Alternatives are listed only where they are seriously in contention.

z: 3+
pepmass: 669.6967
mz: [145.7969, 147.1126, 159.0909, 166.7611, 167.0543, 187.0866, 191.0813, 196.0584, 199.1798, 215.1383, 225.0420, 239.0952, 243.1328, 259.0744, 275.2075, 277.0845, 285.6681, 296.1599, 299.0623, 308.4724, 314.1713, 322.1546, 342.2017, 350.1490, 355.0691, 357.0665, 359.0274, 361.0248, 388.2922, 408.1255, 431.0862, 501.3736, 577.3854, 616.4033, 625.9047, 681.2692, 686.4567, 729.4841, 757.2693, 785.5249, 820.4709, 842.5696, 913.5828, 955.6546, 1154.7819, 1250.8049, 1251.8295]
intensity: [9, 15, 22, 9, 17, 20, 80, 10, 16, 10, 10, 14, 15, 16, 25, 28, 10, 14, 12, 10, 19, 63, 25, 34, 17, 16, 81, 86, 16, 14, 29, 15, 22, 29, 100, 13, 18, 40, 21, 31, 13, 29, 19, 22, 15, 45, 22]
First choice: YWEMM[Oxidation]PPTILIDLLKK - tentative, 50%; YWEM[Oxidation]MPPTILIDLLKK - tentative, 50%
Source protein: Condensin-2 complex subunit G2 (NCAPG2, Q86XI2)
Position in protein: 407-422
Annotation (first sequence):
147.1126,y1
275.2075,y2
388.2922,y3
501.3736,y4
616.4033,y5
729.4841,y6
842.5696,y7
955.6546,y8
577.3854,y10^2+
1250.8049,y11
625.9047,y11^2+
350.1490,b2
757.2693,b5
820.4709,y14-H2O^2+
322.1546,a2
215.1383,internal-TI
296.1599,internal-PPT
342.2017,internal-LID
408.1255,internal-EMM[Oxidation]
159.0909,imm(W)

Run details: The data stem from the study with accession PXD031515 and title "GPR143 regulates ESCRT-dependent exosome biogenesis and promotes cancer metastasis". Taxon: Homo sapiens. Which instrument? Q Exactive.